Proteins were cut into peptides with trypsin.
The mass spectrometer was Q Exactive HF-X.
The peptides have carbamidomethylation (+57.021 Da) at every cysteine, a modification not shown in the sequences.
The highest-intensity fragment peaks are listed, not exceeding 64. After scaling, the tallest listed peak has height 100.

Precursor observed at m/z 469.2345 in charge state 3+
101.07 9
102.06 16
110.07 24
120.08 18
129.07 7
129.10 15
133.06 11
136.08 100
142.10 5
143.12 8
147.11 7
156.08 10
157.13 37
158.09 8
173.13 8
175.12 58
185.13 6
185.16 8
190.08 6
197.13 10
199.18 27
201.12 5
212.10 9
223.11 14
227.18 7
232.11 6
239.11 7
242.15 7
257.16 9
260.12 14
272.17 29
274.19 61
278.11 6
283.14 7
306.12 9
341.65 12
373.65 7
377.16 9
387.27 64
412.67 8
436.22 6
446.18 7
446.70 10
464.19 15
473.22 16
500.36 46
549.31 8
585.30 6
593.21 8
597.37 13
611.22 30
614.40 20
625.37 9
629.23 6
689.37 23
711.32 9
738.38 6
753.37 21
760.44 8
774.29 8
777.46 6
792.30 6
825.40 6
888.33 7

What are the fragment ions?
m/z 175.12: y1 +R
m/z 274.19: y2 +V
m/z 387.27: y3 +L
m/z 500.36: y4 +L
m/z 614.40: y5 +N
m/z 777.46: y6 +Y
m/z 629.23: b5
m/z 792.30: b6 +Y
m/z 158.09: y1-NH3
m/z 257.16: y2-NH3
m/z 597.37: y5-NH3
m/z 760.44: y6-NH3
m/z 377.16: b3-H2O
m/z 464.19: b4-H2O
m/z 611.22: b5-H2O
m/z 306.12: b5-H2O++
m/z 774.29: b6-H2O
m/z 888.33: b7-H2O
m/z 102.06: a1
m/z 199.18: LL-CO internal
m/z 227.18: LL internal
m/z 278.11: YN internal
m/z 101.07: immonium Q
m/z 110.07: immonium H
m/z 136.08: immonium Y

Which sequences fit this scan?
EQHSM(ox)YNLLVR
Probability correct: 99%

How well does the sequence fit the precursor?
-0.2 ppm, based on a calculated m/z of 469.2346.

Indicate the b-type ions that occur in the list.
b5 and b6.

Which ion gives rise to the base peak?
The peak at m/z 136.08 is the ion immonium Y, which here means the immonium ion of tyrosine.